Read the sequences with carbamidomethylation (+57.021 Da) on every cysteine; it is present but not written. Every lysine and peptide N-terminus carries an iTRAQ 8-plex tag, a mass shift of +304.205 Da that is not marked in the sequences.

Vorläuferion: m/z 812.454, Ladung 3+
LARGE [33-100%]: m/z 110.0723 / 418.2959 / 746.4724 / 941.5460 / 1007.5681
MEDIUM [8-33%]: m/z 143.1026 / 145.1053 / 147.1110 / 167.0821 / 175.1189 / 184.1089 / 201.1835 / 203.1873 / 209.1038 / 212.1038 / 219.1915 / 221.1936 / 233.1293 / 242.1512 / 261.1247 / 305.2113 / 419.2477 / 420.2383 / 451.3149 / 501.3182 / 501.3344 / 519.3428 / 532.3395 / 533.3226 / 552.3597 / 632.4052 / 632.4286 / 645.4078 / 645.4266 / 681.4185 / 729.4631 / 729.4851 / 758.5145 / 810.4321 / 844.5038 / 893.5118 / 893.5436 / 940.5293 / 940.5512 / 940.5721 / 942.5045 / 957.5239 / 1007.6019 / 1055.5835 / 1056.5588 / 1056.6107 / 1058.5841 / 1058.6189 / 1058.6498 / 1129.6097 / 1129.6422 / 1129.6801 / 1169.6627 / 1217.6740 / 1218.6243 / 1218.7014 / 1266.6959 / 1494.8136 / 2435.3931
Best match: ITLNFNPNPYFEETK (firm, 99%)
Modified residues: only the fixed ones
Monoisotopic mass: 2434.2994 Da
Cleavages seen: 11 of 14
Neutral mass: 2434.340 Da
Order taken from the database: P7-N8, P9-Y10, F11-E12
Explained peaks: 746.4724 b4; 1007.5681 b6; 418.2959 b1; 957.5239 y5; 451.3149 y1; 519.3428 b2; 893.5436 b5; 632.4286 b3; 552.3597 y2; 305.2113 tag ion; 501.3344 b2-H2O; 1218.7014 b8; 681.4185 y3

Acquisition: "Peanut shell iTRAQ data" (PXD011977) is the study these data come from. The sample was prepared from Arachis hypogaea. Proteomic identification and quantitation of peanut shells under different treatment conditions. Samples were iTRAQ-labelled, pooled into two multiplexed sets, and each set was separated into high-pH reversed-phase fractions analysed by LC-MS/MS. Recorded for this sample: run type: fraction series; material: shell; extract: high-pH reversed-phase peptide fraction; itraq channels: mixed treatment conditions. Digested with trypsin. The instrument was TripleTOF 5600.